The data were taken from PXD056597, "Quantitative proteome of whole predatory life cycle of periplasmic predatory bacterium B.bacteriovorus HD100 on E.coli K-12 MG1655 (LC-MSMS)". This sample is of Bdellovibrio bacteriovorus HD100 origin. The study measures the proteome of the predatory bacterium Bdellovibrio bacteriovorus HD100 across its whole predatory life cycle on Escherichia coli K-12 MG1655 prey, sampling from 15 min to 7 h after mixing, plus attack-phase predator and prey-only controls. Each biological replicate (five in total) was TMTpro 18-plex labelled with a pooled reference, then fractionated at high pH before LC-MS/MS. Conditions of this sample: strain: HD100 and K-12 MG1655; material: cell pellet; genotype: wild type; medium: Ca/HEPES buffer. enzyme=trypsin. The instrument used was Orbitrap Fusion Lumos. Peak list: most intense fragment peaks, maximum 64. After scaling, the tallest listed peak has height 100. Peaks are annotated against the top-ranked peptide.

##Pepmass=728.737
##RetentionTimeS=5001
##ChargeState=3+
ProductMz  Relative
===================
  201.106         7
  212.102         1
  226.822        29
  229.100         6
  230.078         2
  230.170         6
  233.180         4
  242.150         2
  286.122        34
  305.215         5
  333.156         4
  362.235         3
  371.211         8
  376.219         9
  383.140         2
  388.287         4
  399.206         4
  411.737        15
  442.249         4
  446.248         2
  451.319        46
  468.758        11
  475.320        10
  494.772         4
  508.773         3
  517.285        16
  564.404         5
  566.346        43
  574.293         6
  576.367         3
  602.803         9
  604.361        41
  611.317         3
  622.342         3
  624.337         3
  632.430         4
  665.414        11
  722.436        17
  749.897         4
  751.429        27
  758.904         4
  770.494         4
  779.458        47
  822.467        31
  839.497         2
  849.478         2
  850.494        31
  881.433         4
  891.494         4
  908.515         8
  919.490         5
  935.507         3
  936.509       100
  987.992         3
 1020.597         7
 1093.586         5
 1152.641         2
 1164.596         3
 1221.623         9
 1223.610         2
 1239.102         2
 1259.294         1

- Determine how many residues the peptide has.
  Residues: 16.

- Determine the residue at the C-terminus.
  K (lysine).

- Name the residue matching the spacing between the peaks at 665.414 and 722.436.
  Observed difference: 57.022. Matching residue: glycine (G). Residue mass: 57.021.

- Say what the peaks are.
  201.11 internal-PM-CO; 212.10 internal-NP; 229.10 internal-PM; 242.15 internal-GIA; 286.12 internal-PMG; 305.22 tag ion; 333.16 internal-FAN; 362.24 b(1); 399.21 internal-PMGI; 451.32 y(1); 475.32 b(2); 566.35 y(2); 576.37 a(3); 604.36 b(3); 665.41 y(3); 722.44 y(4); 751.43 b(4); 779.46 y(5); 822.47 b(5); 850.49 y(6); 908.52 a(6); 919.49 b(6)-NH3; 936.51 b(6); 1020.60 y(8); 1164.60 b(8); 1221.62 b(9)

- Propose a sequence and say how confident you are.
  (+304.21)-GLEFANPMGIAGGVDK(+304.21)
Match confidence: very high

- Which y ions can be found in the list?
  y1, y2, y3, y4, y5, y6 and y8.

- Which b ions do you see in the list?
  b1, b2, b3, b4, b5, b6, b8 and b9.

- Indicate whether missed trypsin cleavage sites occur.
  No missed cleavages.